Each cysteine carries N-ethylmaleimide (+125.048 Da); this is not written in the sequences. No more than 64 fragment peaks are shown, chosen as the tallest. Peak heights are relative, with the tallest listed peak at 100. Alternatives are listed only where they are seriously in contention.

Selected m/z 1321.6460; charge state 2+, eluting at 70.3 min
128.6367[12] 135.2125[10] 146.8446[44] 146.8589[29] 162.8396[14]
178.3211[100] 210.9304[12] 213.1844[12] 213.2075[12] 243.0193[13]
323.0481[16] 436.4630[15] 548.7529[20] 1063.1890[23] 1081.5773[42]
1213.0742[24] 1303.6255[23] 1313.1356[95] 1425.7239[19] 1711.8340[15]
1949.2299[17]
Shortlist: {"AGPLGGLFRPDNMVSAQNGAGNNWAK": 0.60}
Explained peaks: {"b11": 1081.5773, "b14": 1425.7239, "b17": 1711.8340, "b24++": 1213.0742, "parent-NH3++": 1313.1356}

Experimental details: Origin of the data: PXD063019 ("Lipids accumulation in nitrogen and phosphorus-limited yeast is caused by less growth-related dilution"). Organisms in this study: Yarrowia lipolytica and Rhodotorula toruloides. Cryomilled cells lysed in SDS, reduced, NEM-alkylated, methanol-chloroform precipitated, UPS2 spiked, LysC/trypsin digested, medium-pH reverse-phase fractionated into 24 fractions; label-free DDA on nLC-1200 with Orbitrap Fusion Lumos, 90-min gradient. Sample conditions: strain: IFO0880; material: cells; method: label-free data-dependent acquisition, Orbitrap Fusion Lumos. Cleaved with trypsin. The peptide ions were fragmented by HCD.